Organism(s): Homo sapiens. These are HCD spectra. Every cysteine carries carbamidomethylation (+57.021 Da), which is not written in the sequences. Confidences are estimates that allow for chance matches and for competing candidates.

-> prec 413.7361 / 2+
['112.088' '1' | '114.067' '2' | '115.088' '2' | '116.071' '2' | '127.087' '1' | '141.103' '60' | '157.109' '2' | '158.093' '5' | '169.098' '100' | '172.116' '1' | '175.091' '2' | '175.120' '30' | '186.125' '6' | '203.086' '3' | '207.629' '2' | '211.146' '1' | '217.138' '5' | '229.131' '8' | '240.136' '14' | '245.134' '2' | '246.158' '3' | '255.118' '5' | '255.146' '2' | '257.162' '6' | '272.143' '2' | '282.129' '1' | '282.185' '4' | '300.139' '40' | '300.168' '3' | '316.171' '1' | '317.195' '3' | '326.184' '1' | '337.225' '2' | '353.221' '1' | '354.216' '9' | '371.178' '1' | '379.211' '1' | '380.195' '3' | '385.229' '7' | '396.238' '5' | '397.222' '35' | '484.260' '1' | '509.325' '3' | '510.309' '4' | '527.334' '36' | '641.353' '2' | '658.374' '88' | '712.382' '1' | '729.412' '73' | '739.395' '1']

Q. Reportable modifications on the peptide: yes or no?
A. No, none.

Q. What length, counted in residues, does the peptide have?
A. 8 residues long.

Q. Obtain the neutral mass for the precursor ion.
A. 825.458 Da, where the mass equals 2 times (m/z − 1.00728).

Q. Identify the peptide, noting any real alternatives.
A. PAMLPAAR
Confidence: 99%

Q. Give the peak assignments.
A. b2 at 169.098, y6 at 658.374, y7 at 729.412, a2 at 141.103, b3 at 300.139, y5 at 527.334, y4-17 at 397.222, y1 at 175.120, int PAA at 240.136, y2-17 at 229.131, y1-17 at 158.093, int ML-28 at 217.138, y4-18 at 396.238, y5-17 at 510.309, int LPA at 282.185, int AM at 203.086, y2 at 246.158, y3 at 317.195, y3-17 at 300.168, y1-18 at 157.109, a3 at 272.143, int AM-28 at 175.091, y4^2 at 207.629, y6-17 at 641.353, int ML at 245.134, int LP at 211.146, int AML at 316.171, int LPAA at 353.221, b3-18 at 282.129, y7-17 at 712.382, imm(R-17) at 112.088

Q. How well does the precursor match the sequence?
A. The error is +5.5 ppm, given a calculated m/z of 413.7338.